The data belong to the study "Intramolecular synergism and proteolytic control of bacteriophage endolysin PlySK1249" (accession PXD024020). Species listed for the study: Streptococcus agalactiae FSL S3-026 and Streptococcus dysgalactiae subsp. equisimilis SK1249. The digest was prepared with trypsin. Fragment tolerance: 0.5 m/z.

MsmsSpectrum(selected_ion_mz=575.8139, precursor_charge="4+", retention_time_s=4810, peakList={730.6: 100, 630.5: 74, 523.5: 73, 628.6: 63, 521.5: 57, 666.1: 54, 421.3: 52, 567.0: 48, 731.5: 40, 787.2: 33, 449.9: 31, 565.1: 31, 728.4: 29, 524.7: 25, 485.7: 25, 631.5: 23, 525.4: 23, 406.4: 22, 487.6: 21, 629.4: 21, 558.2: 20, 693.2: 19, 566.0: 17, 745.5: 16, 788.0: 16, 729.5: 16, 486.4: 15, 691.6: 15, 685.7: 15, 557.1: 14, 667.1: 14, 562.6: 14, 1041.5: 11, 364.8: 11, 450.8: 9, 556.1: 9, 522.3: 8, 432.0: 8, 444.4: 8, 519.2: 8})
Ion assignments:
m/z 406.4: y7^2
m/z 449.9: y8^2
m/z 523.5: y9^2
m/z 630.5: y11^2
m/z 666.1: y12^2
m/z 444.4: y12^3
m/z 730.6: y13^2
m/z 487.6: y13^3
m/z 787.2: y14^2
m/z 558.2: y15^3
m/z 691.6: y19^3
m/z 728.4: b7
m/z 1041.5: b10
m/z 521.5: b10^2
m/z 628.6: b12^2
m/z 745.5: b14^2
m/z 729.5: b7 iso1
Leading candidate: VEALTDVIEAITFSTQHLANK - probable, 90%
Modified residues: none | Molecular formula: C102H166N26O34 | Error: +8.9 ppm | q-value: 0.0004 | Stretches of unproven order: V1-E2, A3-D6, I11-T12, T15-K21